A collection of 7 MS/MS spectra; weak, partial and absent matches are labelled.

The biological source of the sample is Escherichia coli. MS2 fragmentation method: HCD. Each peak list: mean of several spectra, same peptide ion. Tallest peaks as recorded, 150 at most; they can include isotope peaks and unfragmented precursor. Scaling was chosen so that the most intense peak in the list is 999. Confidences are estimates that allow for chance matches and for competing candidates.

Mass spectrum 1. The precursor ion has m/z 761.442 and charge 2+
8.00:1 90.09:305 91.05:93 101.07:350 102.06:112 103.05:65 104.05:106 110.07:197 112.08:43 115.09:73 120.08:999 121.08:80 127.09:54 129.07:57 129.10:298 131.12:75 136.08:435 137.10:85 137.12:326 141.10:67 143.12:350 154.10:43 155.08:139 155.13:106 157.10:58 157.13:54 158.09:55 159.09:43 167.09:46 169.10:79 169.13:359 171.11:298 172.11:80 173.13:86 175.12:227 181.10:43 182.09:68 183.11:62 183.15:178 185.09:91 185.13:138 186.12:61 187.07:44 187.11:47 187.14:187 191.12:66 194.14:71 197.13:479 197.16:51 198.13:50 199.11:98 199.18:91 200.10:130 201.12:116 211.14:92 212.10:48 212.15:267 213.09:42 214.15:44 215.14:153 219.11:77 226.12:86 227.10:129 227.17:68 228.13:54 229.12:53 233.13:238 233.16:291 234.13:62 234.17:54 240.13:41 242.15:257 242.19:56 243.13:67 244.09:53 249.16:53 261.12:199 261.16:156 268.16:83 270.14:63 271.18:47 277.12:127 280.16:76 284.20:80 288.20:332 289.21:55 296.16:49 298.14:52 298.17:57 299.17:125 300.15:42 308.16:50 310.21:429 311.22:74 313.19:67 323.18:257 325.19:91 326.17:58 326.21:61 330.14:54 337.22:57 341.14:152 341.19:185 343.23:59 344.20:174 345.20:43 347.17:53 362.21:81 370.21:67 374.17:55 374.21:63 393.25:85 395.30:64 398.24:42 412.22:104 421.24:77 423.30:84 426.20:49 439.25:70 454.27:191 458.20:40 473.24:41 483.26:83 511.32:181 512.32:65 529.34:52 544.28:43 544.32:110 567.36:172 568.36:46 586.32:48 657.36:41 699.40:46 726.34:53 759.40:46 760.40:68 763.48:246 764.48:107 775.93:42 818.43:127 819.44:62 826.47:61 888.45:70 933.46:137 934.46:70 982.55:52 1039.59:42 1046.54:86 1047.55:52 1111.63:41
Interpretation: LGIQAFEPVLIEGK(+8), 99%
PTMs: a heavy SILAC label on K14
Bond coverage: 9 of 13
Annotated peaks: 155.13 y1, 212.15 y2, 341.19 y3, 454.27 y4, 567.36 y5, 763.48 y7, 1039.59 y9, 171.11 b2, 284.20 b3, 759.40 b7, 137.12 y1-H2O, 194.14 y2-H2O, 323.18 y3-H2O, 143.12 a2, 299.17 GIQ internal, 300.15 IEG internal, 308.16 EPV-H2O internal, 310.21 PVL internal, 313.19 IQA internal, 326.17 EPV internal, 347.17 QAF internal, 370.21 GIQA internal, 374.17 FEP internal, 423.30 PVLI internal, 439.25 EPVL internal, 473.24 FEPV internal, 101.07 immonium Q, 102.06 immonium E, 120.08 immonium F, 121.08 immonium F+i, 311.22 PVL internal+i, 568.36 y5+i, 764.48 y7+i

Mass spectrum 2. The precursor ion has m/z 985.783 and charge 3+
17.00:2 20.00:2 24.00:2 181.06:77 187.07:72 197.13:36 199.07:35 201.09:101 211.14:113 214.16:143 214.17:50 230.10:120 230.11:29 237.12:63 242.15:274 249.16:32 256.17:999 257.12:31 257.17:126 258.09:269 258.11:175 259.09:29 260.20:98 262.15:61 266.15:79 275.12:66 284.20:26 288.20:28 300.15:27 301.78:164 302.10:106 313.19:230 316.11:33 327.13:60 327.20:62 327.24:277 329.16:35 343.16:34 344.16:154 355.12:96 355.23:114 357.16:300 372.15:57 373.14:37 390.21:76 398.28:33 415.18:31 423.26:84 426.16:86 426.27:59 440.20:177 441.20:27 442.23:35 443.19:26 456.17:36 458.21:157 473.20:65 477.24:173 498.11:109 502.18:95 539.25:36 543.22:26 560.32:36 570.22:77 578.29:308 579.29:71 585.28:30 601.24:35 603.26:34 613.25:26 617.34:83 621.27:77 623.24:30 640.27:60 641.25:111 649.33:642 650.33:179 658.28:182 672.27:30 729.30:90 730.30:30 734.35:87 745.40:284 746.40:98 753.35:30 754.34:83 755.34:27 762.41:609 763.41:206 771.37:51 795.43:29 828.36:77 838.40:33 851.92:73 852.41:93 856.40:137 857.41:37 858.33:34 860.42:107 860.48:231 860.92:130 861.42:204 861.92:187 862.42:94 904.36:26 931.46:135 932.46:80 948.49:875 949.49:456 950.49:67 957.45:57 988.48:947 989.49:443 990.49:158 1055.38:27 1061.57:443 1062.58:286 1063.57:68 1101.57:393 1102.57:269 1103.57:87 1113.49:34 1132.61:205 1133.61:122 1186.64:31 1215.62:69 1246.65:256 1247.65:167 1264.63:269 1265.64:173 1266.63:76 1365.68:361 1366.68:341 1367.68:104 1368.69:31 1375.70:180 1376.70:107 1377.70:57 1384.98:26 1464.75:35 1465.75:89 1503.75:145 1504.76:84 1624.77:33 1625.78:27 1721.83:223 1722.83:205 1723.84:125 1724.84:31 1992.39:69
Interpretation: AVGKGAYEM(ox)AY(ph)SQQENALWLATSQSR, 65% / AVGKGAYEM(ox)AY(ph)SQQENALWIATSQSR, 10% / AVGKGAY(ph)EM(ox)AYSQQENALWIATSQSR, 10%
Annotated peaks (best match): 262.15 y2, 390.21 y3, 477.24 y4, 578.29 y5, 649.33 y6, 762.41 y7, 948.49 y8, 1061.57 y9, 1132.61 y10, 1246.65 y11, 1375.70 y12, 1503.75 y13, 931.46 y8-NH3, 344.16 SQQ internal, 372.15 QEN internal, 443.19 QENA internal, 473.20 SQQE internal, 579.29 y5+i, 650.33 y6+i, 763.41 y7+i, 932.46 y8-NH3+i, 949.49 y8+i, 950.49 y8+2i, 1062.58 y9+i, 1063.57 y9+2i, 1133.61 y10+i, 1247.65 y11+i, 1376.70 y12+i, 1377.70 y12+2i, 1504.76 y13+i

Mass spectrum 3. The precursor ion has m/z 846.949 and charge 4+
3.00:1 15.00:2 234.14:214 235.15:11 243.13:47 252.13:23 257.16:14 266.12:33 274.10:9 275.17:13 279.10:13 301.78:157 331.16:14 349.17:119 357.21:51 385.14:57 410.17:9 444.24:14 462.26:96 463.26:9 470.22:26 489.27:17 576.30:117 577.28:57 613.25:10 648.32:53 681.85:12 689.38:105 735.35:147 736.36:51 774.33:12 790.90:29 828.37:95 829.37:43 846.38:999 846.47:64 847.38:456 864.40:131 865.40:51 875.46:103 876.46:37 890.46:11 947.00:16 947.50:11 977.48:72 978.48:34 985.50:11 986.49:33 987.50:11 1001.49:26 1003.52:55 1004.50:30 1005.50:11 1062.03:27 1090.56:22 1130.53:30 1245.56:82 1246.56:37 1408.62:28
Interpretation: DNPTALFHQLC(ger)EDRPATLLLESADIDSK, 90%
PTMs: geranylgeranylation on C11
Bond coverage: 9 of 27
Annotated peaks: 234.14 y2, 349.17 y3, 462.26 y4, 577.28 y5, 648.32 y6, 735.35 y7, 864.40 y8, 977.48 y9, 1090.56 y10, 331.16 y3-H2O, 444.24 y4-H2O, 410.17 b4-H2O, 243.13 LE internal, 266.12 HQ internal, 274.10 SAD internal, 235.15 y2+i, 463.26 y4+i, 736.36 y7+i, 865.40 y8+i, 978.48 y9+i

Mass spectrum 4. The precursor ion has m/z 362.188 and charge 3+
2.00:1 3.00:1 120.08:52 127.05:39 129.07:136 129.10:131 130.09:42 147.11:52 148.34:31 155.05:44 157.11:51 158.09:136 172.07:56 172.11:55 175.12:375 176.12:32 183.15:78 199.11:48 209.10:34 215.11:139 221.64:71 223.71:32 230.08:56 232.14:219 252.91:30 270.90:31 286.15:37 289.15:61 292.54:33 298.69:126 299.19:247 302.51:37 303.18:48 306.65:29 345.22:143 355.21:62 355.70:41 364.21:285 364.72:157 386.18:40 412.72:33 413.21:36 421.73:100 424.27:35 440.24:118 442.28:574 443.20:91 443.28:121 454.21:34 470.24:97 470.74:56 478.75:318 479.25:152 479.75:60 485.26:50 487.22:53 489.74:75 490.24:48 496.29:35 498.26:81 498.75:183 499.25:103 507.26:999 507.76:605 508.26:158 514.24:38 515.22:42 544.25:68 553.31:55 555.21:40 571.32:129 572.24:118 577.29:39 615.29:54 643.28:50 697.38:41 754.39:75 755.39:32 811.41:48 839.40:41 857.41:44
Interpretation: AGNDREPIGR, 99%
PTMs: none
Bond coverage: 9 of 9
Annotated peaks: 175.12 y1, 232.14 y2, 345.22 y3, 442.28 y4, 221.64 y4^2, 571.32 y5, 364.21 y6^2, 421.73 y7^2, 478.75 y8^2, 507.26 y9^2, 129.07 b2, 514.24 b5, 643.28 b6, 157.11 y1-H2O, 158.09 y1-NH3, 424.27 y4-H2O, 553.31 y5-H2O, 355.21 y6-H2O^2, 355.70 y6-NH3^2, 412.72 y7-H2O^2, 413.21 y7-NH3^2, 470.24 y8-NH3^2, 498.26 y9-H2O^2, 498.75 y9-NH3^2, 215.11 a3, 615.29 a6, 172.07 GN internal, 230.08 ND internal, 286.15 RE internal, 386.18 NDR internal, 443.20 GNDR internal, 496.29 REPI internal, 515.22 NDRE internal, 176.12 y1+i, 364.72 y6^2+i, 443.28 y4+i, 470.74 y8-NH3^2+i, 479.25 y8^2+i, 479.75 y8^2+2i, 499.25 y9-NH3^2+i, 507.76 y9^2+i, 508.26 y9^2+2i

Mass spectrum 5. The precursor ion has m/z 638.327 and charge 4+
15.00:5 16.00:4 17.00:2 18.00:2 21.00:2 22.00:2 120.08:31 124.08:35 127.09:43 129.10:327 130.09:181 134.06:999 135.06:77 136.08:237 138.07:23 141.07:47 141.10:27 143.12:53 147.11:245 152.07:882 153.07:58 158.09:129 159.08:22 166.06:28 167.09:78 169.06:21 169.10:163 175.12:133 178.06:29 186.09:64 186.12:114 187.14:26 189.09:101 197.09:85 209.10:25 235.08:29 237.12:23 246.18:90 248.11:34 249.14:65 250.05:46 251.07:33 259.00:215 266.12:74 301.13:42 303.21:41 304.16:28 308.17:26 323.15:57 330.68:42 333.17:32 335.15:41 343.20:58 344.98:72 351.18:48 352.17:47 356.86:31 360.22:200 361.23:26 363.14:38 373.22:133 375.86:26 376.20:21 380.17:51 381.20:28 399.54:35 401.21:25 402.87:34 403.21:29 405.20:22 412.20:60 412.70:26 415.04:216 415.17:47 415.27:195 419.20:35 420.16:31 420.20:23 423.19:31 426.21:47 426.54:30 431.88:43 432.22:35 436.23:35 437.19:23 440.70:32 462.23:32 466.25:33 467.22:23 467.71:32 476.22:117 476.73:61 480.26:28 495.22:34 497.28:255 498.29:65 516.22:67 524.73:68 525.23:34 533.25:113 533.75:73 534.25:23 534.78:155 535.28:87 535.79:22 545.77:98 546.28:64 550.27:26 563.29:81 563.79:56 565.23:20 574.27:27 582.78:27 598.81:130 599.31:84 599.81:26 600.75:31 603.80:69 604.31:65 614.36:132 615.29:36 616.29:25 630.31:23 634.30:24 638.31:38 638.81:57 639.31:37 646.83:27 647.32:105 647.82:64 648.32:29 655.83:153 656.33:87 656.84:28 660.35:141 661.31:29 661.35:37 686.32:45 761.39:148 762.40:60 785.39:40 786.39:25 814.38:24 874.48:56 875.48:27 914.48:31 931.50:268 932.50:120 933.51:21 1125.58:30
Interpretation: AATFAT(ph)SLGLKVNAGHGLTYHNVK, 60% / AATFATS(ph)LGLKVNAGHGLTYHNVK, 20% / AAT(ph)FATSLGLKVNAGHGLTYHNVK, 20%
Localization is not certain.
Annotated peaks (best match): 147.11 y1, 246.18 y2, 360.22 y3, 497.28 y4, 249.14 y4^2, 660.35 y5, 330.68 y5^2, 761.39 y6, 381.20 y6^2, 874.48 y7, 931.50 y8, 466.25 y8^2, 534.78 y9^2, 356.86 y9^3, 1125.58 y10, 563.29 y10^2, 375.86 y10^3, 598.81 y11^2, 399.54 y11^3, 655.83 y12^2, 129.10 y1-H2O, 130.09 y1-NH3, 343.20 y3-NH3, 480.26 y4-NH3, 914.48 y8-NH3, 646.83 y12-H2O^2, 647.32 y12-NH3^2, 266.12 AGH internal, 308.17 HGL internal, 323.15 AGHG internal, 351.18 HNV internal, 380.17 NAGH internal, 415.17 YHN internal, 516.22 TYHN internal, 120.08 immonium F, 136.08 immonium Y, 361.23 y3+i, 376.20 y10^3+i, 498.29 y4+i, 535.28 y9^2+i, 535.79 y9^2+2i, 563.79 y10^2+i, 599.31 y11^2+i, 599.81 y11^2+2i, 647.82 y12-NH3^2+i, 648.32 y12-NH3^2+2i, 656.33 y12^2+i, 656.84 y12^2+2i, 661.35 y5+i, 762.40 y6+i, 875.48 y7+i, 932.50 y8+i, 933.51 y8+2i

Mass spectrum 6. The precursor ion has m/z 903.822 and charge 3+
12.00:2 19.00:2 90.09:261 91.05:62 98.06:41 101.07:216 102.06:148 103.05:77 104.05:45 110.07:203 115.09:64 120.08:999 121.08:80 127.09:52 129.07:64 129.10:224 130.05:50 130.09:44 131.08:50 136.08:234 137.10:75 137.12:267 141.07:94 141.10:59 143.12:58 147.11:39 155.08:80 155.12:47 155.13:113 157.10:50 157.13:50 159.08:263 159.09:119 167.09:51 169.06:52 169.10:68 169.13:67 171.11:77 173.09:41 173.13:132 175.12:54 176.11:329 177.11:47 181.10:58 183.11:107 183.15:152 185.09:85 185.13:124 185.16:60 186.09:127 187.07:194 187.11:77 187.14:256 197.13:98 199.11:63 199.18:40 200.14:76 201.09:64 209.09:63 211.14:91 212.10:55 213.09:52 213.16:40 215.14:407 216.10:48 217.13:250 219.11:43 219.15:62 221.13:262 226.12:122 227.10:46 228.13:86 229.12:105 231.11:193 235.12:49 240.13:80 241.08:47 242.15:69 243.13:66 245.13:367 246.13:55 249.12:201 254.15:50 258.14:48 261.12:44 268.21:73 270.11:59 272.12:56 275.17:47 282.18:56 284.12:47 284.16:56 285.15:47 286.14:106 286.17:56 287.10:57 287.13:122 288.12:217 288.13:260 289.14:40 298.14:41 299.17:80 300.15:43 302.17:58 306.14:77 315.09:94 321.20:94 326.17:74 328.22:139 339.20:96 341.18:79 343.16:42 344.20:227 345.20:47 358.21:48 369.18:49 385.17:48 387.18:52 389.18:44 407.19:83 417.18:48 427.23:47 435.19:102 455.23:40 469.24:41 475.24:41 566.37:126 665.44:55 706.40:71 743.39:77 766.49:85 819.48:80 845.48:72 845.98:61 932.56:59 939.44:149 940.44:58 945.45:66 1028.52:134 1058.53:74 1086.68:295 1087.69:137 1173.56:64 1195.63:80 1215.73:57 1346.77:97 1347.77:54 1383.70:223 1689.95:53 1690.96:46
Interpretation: FTGEVSLTGQPFVMEPSK(+8)TVGQLLK(+8), 99%
PTMs: a heavy SILAC label on K18 and a heavy SILAC label on K25
Bond coverage: 12 of 24
Annotated peaks: 155.13 y1, 268.21 y2, 566.37 y5, 665.44 y6, 766.49 y7, 1086.68 y10, 1215.73 y11, 1346.77 y12, 1689.95 y15, 845.48 y15^2, 249.12 b2, 306.14 b3, 435.19 b4, 137.12 y1-H2O, 231.11 b2-H2O, 288.13 b3-H2O, 417.18 b4-H2O, 221.13 a2, 407.19 a4, 240.13 TVG-H2O internal, 258.14 TVG internal, 270.11 TGE-H2O internal, 284.16 SLT-H2O internal, 285.15 VGQ internal, 286.14 GEV internal, 287.13 TGQ internal, 288.12 TGE internal, 299.17 GQL internal, 302.17 SLT internal, 321.20 PSK(+8) internal, 344.20 PFV internal, 387.18 TGEV internal, 475.24 PFVM internal, 101.07 immonium Q, 102.06 immonium E, 104.05 immonium M, 120.08 immonium F, 121.08 immonium F+i, 289.14 b3-H2O+i, 345.20 PFV internal+i, 845.98 y15^2+i, 1087.69 y10+i, 1347.77 y12+i, 1690.96 y15+i

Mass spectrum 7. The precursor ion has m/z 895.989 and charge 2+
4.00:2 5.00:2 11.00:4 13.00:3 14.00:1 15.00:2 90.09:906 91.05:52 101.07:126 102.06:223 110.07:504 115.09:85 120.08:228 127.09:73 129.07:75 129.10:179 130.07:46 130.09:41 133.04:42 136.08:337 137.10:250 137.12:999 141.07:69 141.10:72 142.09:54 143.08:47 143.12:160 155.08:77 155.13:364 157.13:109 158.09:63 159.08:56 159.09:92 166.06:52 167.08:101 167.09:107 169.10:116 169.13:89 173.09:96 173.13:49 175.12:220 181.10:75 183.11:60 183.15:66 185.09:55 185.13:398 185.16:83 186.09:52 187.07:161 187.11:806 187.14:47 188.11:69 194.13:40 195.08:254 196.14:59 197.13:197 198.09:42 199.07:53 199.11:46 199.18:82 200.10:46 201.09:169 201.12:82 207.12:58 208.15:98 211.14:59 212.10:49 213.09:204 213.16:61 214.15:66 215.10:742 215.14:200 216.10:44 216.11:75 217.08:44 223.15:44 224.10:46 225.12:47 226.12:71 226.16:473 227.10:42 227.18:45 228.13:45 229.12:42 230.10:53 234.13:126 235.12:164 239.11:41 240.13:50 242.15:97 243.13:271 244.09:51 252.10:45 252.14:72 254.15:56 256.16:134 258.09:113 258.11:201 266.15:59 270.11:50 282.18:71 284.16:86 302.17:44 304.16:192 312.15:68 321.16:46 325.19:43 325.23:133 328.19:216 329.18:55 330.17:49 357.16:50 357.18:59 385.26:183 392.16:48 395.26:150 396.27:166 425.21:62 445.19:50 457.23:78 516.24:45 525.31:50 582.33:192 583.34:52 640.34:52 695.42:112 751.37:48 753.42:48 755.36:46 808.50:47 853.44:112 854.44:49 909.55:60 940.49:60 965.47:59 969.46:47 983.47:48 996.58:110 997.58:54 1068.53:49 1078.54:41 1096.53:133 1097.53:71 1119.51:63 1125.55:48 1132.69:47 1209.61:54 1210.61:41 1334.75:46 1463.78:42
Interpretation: DVIESDK(+8)STLLGEAVAK(+8), 99%
PTMs: a heavy SILAC label on K7 and a heavy SILAC label on K17
Bond coverage: 14 of 16
Annotated peaks: 155.13 y1, 226.16 y2, 325.23 y3, 396.27 y4, 525.31 y5, 582.33 y6, 695.42 y7, 808.50 y8, 909.55 y9, 996.58 y10, 1132.69 y11, 1334.75 y13, 1463.78 y14, 215.10 b2, 328.19 b3, 457.23 b4, 983.47 b9, 137.12 y1-H2O, 208.15 y2-H2O, 965.47 b9-H2O, 1078.54 b10-H2O, 187.11 a2, 242.15 AVA internal, 258.11 GEA internal, 284.16 STL-H2O internal, 302.17 STL internal, 312.15 IES-H2O internal, 330.17 IES internal, 357.18 GEAV internal, 445.19 IESD internal, 102.06 immonium E, 188.11 a2+i, 216.11 b2+i, 583.34 y6+i, 997.58 y10+i